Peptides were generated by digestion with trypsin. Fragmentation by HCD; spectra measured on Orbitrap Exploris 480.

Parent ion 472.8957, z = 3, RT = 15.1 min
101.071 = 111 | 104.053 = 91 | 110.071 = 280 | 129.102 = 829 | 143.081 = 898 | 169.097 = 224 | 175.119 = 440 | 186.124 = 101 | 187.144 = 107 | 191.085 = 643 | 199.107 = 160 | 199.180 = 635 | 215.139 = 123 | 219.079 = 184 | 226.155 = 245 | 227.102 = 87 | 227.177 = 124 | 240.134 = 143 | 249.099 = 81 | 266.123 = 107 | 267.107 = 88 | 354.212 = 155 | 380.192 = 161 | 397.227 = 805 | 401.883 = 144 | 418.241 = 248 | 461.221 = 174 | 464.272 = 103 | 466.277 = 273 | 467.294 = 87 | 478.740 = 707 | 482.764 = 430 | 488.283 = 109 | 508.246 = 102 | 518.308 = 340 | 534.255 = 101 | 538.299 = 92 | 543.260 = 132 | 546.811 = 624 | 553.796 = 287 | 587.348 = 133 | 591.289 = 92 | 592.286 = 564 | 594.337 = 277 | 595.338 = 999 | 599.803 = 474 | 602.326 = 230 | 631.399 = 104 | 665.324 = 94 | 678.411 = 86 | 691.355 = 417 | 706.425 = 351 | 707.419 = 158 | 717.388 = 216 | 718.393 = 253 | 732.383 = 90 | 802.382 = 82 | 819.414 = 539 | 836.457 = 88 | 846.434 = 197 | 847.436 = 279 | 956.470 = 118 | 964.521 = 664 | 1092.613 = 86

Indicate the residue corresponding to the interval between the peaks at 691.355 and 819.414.
The interval measures 128.059 and matches glutamine (Q), residue mass 128.059.

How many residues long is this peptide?
It has 12 residues.

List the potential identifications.
- SMLEHQVC(pam)GSVR (prob. 0.90)

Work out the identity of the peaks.
478.740: y8++, 191.085: a2+, 592.286: y5+, 819.414: y7+, 599.803: y10++, 175.119: y1+, 691.355: y6+, 110.071: imm(H), 418.241: y4+, 219.079: b2+, 380.192: internal LEH, 543.260: y9++, 956.470: y8+, 101.071: imm(Q), 534.255: y9-H2O++, 665.324: y11++, 591.289: y10-NH3++, 104.053: imm(M), 802.382: y7-NH3+

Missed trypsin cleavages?
No missed cleavages.

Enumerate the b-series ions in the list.
b2.